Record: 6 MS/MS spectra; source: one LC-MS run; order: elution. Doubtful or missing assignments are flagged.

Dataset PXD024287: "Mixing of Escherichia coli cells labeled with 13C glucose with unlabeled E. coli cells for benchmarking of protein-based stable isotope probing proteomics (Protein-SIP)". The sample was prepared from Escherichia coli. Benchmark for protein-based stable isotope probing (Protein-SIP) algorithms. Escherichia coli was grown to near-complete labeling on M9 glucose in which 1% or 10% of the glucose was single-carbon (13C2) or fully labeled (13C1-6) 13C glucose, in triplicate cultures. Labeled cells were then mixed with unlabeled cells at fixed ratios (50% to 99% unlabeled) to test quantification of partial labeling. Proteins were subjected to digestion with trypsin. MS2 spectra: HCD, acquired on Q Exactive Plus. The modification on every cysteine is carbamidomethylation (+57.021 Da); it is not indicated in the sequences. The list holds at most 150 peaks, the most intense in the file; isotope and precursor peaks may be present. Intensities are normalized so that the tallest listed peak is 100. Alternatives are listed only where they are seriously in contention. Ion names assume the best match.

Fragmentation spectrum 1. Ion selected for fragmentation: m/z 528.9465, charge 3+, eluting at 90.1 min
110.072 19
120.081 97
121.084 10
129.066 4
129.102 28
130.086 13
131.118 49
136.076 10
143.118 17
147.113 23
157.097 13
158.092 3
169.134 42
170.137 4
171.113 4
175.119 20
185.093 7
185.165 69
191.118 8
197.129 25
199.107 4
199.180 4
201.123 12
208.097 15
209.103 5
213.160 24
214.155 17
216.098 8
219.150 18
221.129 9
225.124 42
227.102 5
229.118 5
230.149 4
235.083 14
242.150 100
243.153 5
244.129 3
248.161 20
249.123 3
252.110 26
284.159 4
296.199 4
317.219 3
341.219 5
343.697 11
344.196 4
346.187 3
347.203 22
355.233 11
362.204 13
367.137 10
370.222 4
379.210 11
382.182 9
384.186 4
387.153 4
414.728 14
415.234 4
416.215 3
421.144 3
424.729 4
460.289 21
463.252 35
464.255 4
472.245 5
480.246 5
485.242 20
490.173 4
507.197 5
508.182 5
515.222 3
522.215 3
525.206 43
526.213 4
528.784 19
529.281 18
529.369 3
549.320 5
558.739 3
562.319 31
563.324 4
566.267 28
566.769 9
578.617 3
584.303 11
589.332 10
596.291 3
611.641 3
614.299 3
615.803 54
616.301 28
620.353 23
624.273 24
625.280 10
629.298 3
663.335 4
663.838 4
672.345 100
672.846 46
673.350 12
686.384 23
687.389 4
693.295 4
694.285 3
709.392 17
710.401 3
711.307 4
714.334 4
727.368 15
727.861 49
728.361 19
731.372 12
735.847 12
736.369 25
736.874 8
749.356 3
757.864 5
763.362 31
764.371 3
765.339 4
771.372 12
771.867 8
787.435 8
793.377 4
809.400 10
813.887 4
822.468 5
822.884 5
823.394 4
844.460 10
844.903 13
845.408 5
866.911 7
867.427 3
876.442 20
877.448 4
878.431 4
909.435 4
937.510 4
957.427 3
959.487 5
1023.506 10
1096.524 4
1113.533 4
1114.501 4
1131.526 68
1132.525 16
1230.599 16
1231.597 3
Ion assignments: 147.113 -> y1 +K | 248.161 -> y2 +T | 362.204 -> y3 +N | 463.252 -> y4 +T | 562.319 -> y5 +V | 709.392 -> y6 +F | 822.468 -> y7 +L | 959.487 -> y8 +D(na) | 480.246 -> y8^2 | 1131.526 -> y10 +GD | 566.267 -> y10^2 | 1230.599 -> y11 +V | 615.803 -> y11^2 | 672.345 -> y12^2 +L | 736.369 -> y13^2 +Q | 242.150 -> b2 +IQ | 355.233 -> b3 +L | 763.362 -> b7 | 876.442 -> b8 +L | 1023.506 -> b9 +F | 129.102 -> y1-H2O | 130.086 -> y1-NH3 | 230.149 -> y2-H2O | 1113.533 -> y10-H2O | 1114.501 -> y10-NH3 | 663.335 -> y12-H2O^2 | 727.368 -> y13-H2O^2 | 727.861 -> y13-NH3^2 | 225.124 -> b2-NH3 | 214.155 -> a2 | 157.097 -> int(VG) | 185.165 -> int(LV-CO) | 201.123 -> int(VT) | 213.160 -> int(LV) | 216.098 -> int(TN) | 341.219 -> int(QLV) | 416.215 -> int(VTNT) | 120.081 -> imm(F) | 121.084 -> imm(F)+i | 243.153 -> b2+i | 464.255 -> y4+i | 563.324 -> y5+i | 566.769 -> y10^2+i | 616.301 -> y11^2+i | 663.838 -> y12-H2O^2+i | 672.846 -> y12^2+i | 673.350 -> y12^2+2i | 710.401 -> y6+i | 728.361 -> y13-NH3^2+i | 736.874 -> y13^2+i | 764.371 -> b7+i | 877.448 -> b8+i | 1132.525 -> y10+i | 1231.597 -> y11+i
Best candidate: IQLVGDDLFVTNTK + a sodium ion in place of a proton (+21.982 Da) (site open) (prob. 0.90)

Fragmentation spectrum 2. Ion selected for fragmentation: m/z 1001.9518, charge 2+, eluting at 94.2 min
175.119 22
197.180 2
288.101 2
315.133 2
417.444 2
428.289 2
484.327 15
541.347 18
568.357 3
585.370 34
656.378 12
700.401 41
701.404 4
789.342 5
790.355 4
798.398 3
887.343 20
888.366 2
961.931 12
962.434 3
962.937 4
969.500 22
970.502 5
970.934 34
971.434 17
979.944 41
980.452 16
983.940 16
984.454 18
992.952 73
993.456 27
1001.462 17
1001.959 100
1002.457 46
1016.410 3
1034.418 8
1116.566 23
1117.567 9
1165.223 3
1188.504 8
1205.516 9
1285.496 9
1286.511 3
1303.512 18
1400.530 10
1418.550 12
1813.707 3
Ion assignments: 175.119 -> y1 +R | 484.327 -> y4 +PIV | 585.370 -> y5 +T | 700.401 -> y6 +D | 969.500 -> y9 +PGD | 1116.566 -> y10 +F | 887.343 -> b7 | 1034.418 -> b8 +F | 1188.504 -> b10 +PG | 1303.512 -> b11 +D | 1418.550 -> b12 +D | 798.398 -> y7-NH3 | 1016.410 -> b8-H2O | 1285.496 -> b11-H2O | 1400.530 -> b12-H2O | 992.952 -> prec-H2O^2 | 1001.959 -> prec^2 | 701.404 -> y6+i | 970.502 -> y9+i | 993.456 -> prec-H2O^2+i | 1002.457 -> prec^2+i | 1117.567 -> y10+i
Best candidate: ELLSQYDFPGDDTPIVR plus a calcium ion in place of two protons (+37.947 Da), site not determined (prob. 0.40)

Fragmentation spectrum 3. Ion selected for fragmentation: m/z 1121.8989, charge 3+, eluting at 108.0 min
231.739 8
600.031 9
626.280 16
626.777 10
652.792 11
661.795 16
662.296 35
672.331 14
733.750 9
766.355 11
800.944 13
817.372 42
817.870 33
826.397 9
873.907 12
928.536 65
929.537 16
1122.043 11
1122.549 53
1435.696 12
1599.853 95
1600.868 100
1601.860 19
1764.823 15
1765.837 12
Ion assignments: 928.536 -> y8 | 1599.853 -> y14 | 766.355 -> b6 | 626.280 -> b11^2 | 661.795 -> b12^2 +A | 1435.696 -> b13 +L | 1764.823 -> b16 +ESL | 652.792 -> b12-H2O^2 | 817.372 -> b15-H2O^2 | 873.907 -> b16-H2O^2 | 672.331 -> int(PEFANL) | 626.777 -> b11^2+i | 817.870 -> b15-H2O^2+i | 929.537 -> y8+i | 1600.868 -> y14+i | 1601.860 -> y14+2i | 1765.837 -> b16+i
Best candidate: HHQTYVNN(deam)ANAALESLPEFANLPVEELITK (prob. 0.20); HHQTYVN(deam)NANAALESLPEFANLPVEELITK (prob. 0.20); HHQTYVNNAN(deam)AALESLPEFANLPVEELITK (prob. 0.15)
Too few site-determining ions to place the modification firmly.

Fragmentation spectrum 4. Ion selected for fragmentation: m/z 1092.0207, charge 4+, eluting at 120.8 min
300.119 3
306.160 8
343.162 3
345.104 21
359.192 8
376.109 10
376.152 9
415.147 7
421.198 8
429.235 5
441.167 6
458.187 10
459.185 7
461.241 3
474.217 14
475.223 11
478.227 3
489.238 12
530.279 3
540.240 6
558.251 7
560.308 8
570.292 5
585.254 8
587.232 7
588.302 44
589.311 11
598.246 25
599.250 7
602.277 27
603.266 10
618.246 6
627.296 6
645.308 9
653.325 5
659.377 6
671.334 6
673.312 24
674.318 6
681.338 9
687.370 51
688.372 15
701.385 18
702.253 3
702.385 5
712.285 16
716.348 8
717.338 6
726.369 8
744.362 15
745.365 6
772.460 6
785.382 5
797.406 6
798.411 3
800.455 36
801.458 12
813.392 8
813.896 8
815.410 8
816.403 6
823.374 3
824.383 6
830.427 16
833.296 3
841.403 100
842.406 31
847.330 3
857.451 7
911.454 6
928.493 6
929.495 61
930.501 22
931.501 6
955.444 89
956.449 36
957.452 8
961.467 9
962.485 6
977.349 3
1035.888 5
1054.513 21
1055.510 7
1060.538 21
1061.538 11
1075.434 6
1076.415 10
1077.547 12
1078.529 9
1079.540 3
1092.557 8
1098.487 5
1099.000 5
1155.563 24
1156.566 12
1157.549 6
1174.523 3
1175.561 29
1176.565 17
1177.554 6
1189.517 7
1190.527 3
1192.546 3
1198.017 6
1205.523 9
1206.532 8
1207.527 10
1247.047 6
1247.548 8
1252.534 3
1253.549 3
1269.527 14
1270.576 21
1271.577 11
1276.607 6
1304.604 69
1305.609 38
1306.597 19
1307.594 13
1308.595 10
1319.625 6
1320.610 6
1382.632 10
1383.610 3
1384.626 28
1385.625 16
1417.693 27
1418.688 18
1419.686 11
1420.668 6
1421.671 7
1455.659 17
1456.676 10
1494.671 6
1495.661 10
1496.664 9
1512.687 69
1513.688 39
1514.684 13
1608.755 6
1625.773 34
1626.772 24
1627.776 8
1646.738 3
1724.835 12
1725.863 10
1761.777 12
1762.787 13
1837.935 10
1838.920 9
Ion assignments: 359.192 -> y3 +DPK | 474.217 -> y4 +D | 602.277 -> y5 +Q | 673.312 -> y6 +A | 841.403 -> y8 +PA | 955.444 -> y9 +N | 478.227 -> y9^2 | 1054.513 -> y10 +V | 1155.563 -> y11 +T | 1270.576 -> y12 +D | 1384.626 -> y13 +N | 1455.659 -> y14 +A | 1512.687 -> y15 +G | 1625.773 -> y16 +I | 813.392 -> y16^2 | 1724.835 -> y17 +V | 1837.935 -> y18 +L | 588.302 -> b5 | 687.370 -> b6 +V | 800.455 -> b7 +L | 929.495 -> b8 +E | 1320.610 -> b11 +M(ox)DE | 585.254 -> y5-NH3 | 824.383 -> y8-NH3 | 1494.671 -> y15-H2O | 1495.661 -> y15-NH3 | 1608.755 -> y16-NH3 | 570.292 -> b5-H2O | 560.308 -> a5 | 659.377 -> a6 | 772.460 -> a7 | 343.162 -> int(IND) | 345.104 -> int(NDD) | 376.152 -> int(PYD) | 429.235 -> int(DTVL) | 458.187 -> int(INDD) | 489.238 -> int(VLEM(ox)) | 598.246 -> int(PAAQDD) | 701.385 -> int(PYDIVL) | 589.311 -> b5+i | 599.250 -> int(PAAQDD)+i | 674.318 -> y6+i | 688.372 -> b6+i | 702.385 -> int(PYDIVL)+i | 801.458 -> b7+i | 813.896 -> y16^2+i | 842.406 -> y8+i | 930.501 -> b8+i | 931.501 -> b8+2i | 956.449 -> y9+i | 957.452 -> y9+2i | 1055.510 -> y10+i | 1156.566 -> y11+i | 1271.577 -> y12+i | 1385.625 -> y13+i | 1496.664 -> y15-NH3+i | 1513.688 -> y15+i | 1514.684 -> y15+2i | 1626.772 -> y16+i | 1627.776 -> y16+2i
Best candidate: VPYDIVLEM(ox)DEINDDFADTDTVLVIGANDTVNPAAQDDPK isolated at M+1 (prob. 0.85); VPYDIVLEM(ox)DEIN(deam)DDFADTDTVLVIGANDTVNPAAQDDPK (prob. 0.05)
A deamidated peptide is hard to tell from a heavier isotope of the unmodified one.
Monoisotopic mass: 4363.0213 Da

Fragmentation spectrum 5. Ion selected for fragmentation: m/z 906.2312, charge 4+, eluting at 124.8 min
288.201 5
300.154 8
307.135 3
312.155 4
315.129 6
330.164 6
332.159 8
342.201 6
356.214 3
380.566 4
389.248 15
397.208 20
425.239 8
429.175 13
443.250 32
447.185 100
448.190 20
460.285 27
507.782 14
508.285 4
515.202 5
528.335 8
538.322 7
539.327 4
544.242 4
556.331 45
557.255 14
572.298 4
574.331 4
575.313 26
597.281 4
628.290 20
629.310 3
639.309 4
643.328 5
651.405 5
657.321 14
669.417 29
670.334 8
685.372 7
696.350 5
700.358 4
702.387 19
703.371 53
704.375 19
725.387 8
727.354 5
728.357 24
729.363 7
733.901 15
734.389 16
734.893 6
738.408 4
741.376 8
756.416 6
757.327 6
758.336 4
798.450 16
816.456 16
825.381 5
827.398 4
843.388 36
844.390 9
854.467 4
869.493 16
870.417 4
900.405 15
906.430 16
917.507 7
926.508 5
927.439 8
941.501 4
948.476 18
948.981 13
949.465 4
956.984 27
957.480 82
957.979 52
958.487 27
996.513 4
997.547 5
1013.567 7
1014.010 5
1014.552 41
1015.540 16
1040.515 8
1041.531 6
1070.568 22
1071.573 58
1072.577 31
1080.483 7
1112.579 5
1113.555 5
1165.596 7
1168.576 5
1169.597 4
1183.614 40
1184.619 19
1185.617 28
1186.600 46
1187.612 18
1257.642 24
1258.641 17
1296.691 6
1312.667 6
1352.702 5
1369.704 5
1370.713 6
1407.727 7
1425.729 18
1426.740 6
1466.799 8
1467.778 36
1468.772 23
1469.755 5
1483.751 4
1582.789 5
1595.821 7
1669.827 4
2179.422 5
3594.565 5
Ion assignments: 288.201 -> y2 +LR | 389.248 -> y3 +T | 460.285 -> y4 +A | 575.313 -> y5 +N(deam) | 703.371 -> y6 +Q | 816.456 -> y7 +I | 917.507 -> y8 +T | 1014.552 -> y9 +P | 507.782 -> y9^2 | 1071.573 -> y10 +G | 1186.600 -> y11 +D | 1257.642 -> y12 +A | 629.310 -> y12^2 | 1370.713 -> y13 +L | 1467.778 -> y14 +P | 734.389 -> y14^2 | 1582.789 -> y15 +D | 1669.827 -> y16 +S | 957.480 -> y18^2 +PF | 1014.010 -> y19^2 +I | 342.201 -> b3 +IID | 443.250 -> b4 +T | 556.331 -> b5 +L | 669.417 -> b6 +I | 798.450 -> b7 +E | 869.493 -> b8 +A | 926.508 -> b9 +G | 997.547 -> b10 +A | 1112.579 -> b11 +D | 1183.614 -> b12 +A | 1296.691 -> b13 +L | 1425.729 -> b14 +E | 1595.821 -> b16 +LG | 685.372 -> y6-H2O | 1168.576 -> y11-H2O | 1169.597 -> y11-NH3 | 1352.702 -> y13-H2O | 725.387 -> y14-H2O^2 | 948.476 -> y18-H2O^2 | 425.239 -> b4-H2O | 538.322 -> b5-H2O | 651.405 -> b6-H2O | 1165.596 -> b12-H2O | 1407.727 -> b14-H2O | 528.335 -> a5 | 300.154 -> int(DAL) | 312.155 -> int(IDT-H2O) | 315.129 -> int(QN(deam)A) | 330.164 -> int(IDT) | 332.159 -> int(PFS) | 356.214 -> int(LIE) | 397.208 -> int(DPLA) | 447.185 -> int(PFSD) | 657.321 -> int(PFSDPL) | 448.190 -> int(PFSD)+i | 508.285 -> y9^2+i | 539.327 -> b5-H2O+i | 704.375 -> y6+i | 734.893 -> y14^2+i | 948.981 -> y18-H2O^2+i | 957.979 -> y18^2+i | 958.487 -> y18^2+2i | 1072.577 -> y10+i | 1184.619 -> b12+i | 1187.612 -> y11+i | 1258.641 -> y12+i | 1426.740 -> b14+i | 1468.772 -> y14+i
Best candidate: IIDTLIEAGADALELGIPFSDPLADGPTIQN(deam)ATLR (prob. 0.98)
Monoisotopic mass: 3620.8825 Da

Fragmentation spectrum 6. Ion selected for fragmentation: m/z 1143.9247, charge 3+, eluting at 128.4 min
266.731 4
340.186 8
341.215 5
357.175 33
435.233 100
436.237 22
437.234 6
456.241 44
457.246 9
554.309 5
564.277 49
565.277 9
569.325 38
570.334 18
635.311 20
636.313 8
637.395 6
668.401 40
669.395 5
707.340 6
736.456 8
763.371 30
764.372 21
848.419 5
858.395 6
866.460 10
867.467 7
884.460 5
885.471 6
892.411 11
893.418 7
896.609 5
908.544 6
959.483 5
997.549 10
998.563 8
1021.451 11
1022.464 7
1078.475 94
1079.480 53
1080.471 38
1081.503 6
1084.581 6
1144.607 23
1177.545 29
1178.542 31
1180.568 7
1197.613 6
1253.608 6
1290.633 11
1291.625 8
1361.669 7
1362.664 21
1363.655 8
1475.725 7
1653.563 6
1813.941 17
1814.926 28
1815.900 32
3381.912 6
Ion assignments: 435.233 -> y3 +PYR | 564.277 -> y4 +E | 635.311 -> y5 +A | 763.371 -> y7 +GA | 892.411 -> y8 +E | 1021.451 -> y9 +E | 1078.475 -> y10 +G | 1177.545 -> y11 +V | 1290.633 -> y12 +L | 1361.669 -> y13 +A | 1813.941 -> y17 | 357.175 -> b3 +DIQ | 456.241 -> b4 +V | 569.325 -> b5 +L | 668.401 -> b6 +V | 884.460 -> b8 +SE | 997.549 -> b9 +L | 1084.581 -> b10 +S | 866.460 -> b8-H2O | 1197.613 -> b11-H2O | 340.186 -> int(PEL) | 341.215 -> int(IQV) | 436.237 -> y3+i | 457.246 -> b4+i | 565.277 -> y4+i | 570.334 -> b5+i | 636.313 -> y5+i | 764.372 -> y7+i | 867.467 -> b8-H2O+i | 893.418 -> y8+i | 1079.480 -> y10+i | 1178.542 -> y11+i | 1291.625 -> y12+i | 1362.664 -> y13+i
Best candidate: DIQVLVSELSMVEATPELLALVGEEGAAEPYR isolated at M+1 (prob. 0.99)
Monoisotopic mass: 3427.7433 Da